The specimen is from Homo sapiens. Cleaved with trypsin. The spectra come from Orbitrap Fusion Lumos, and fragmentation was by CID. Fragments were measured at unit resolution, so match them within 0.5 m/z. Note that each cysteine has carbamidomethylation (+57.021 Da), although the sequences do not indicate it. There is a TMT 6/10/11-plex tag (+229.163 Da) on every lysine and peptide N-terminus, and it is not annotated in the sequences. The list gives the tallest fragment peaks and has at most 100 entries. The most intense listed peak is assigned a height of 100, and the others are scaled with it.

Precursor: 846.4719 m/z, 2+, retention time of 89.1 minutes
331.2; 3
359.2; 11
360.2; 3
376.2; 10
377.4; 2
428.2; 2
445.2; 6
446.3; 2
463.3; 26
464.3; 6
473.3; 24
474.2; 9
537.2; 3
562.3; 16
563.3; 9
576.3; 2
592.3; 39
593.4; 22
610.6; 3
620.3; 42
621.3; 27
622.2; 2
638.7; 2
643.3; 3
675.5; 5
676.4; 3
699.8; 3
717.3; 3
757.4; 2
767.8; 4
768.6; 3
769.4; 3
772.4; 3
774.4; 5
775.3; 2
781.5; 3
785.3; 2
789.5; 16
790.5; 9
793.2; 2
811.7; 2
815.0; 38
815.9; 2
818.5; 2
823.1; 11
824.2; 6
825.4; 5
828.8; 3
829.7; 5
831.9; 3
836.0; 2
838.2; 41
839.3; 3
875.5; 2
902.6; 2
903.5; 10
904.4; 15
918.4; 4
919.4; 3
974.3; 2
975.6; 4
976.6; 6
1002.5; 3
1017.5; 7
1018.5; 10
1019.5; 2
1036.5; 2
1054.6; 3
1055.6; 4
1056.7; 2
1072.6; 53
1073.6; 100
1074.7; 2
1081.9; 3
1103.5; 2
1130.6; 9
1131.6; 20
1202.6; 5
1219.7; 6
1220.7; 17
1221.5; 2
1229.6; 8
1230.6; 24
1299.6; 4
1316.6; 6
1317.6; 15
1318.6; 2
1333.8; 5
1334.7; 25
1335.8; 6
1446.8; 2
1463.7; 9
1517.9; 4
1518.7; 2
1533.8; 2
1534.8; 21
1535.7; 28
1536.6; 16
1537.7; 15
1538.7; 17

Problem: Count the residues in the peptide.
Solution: It contains 11 residues.

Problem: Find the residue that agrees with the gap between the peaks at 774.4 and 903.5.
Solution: The peaks are 129.1 apart, matching glutamate (E) with residue mass 129.0.

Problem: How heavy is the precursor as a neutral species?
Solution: M = (m/z − 1.00728) × 2 = 1690.929 Da.

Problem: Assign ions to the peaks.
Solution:
y1 +K 376.2
y2 +S 463.3
y3 +V 562.3
y4 +I 675.5
y5 +N 789.5
y7 +GE 975.6
y8 +P 1072.6
y9 +F 1219.7
y10 +N 1333.8
b1 +E 359.2
b2 +N 473.3
b3 +F 620.3
b4 +P 717.3
b5 +G 774.4
b6 +E 903.5
b7 +N 1017.5
b8 +I 1130.6
b9 +V 1229.6
b10 +S 1316.6
y5-17 772.4
y8-18 1054.6
y8-17 1055.6
y9-17 1202.6
b5-17 757.4
b10-17 1299.6
a1 331.2
a3 592.3
b1 13C 360.2
y1 13C 377.4
y2 13C 464.3
b2 13C 474.2
b5 13C 775.3
y5 13C 790.5
y8-17 13C 1056.7

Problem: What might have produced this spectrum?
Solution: ENFPGENIVSK (0.99)

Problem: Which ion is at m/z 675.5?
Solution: Assignment for m/z 675.5: y4, i.e. the last 4 residues (IVSK), charge 1+.

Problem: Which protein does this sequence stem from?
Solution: Histidine protein methyltransferase 1 homolog (METTL18, O95568), residues 139 to 149.

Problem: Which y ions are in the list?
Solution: y1, y2, y3, y4, y5, y7, y8, y9 and y10.